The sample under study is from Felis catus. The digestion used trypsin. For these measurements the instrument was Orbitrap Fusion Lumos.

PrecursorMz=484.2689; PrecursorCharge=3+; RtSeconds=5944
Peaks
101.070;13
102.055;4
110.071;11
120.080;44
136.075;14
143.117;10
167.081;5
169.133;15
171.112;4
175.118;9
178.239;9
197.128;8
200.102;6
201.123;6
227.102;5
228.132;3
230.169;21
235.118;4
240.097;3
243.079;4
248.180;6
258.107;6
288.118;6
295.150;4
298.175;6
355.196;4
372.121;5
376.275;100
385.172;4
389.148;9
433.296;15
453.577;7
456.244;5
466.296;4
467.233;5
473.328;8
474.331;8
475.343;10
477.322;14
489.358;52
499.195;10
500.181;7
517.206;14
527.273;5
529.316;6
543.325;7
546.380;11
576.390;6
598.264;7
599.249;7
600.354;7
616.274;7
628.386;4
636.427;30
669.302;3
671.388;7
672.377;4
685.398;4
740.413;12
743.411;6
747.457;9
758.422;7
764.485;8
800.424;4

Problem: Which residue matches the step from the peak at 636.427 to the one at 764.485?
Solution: The step is 128.058; glutamine (Q) has residue mass 128.059 and matches it.

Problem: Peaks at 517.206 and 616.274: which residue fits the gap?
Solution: That is a gap of 99.068, so it matches valine (V) (residue mass 99.068).

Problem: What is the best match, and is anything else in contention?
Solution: QMEQVAQFLK[TMT6plex]
Match probability: 0.99
Other contenders: nothing close

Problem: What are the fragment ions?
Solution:
* 101.070 = a1
* 102.055 = Imm-E
* 120.080 = Imm-F
* 143.117 = int. VA-CO
* 171.112 = int. VA
* 200.102 = int. AQ
* 228.132 = int. QV
* 230.169 = tag ion
* 240.097 = int. EQ-H2O
* 243.079 = b2-NH3
* 258.107 = int. EQ
* 372.121 = b3-NH3
* 376.275 = y1
* 389.148 = b3
* 489.358 = y2
* 499.195 = b4-H2O
* 500.181 = b4-NH3
* 517.206 = b4
* 598.264 = b5-H2O
* 599.249 = b5-NH3
* 616.274 = b5
* 636.427 = y3
* 669.302 = b6-H2O
* 747.457 = y4-NH3
* 764.485 = y4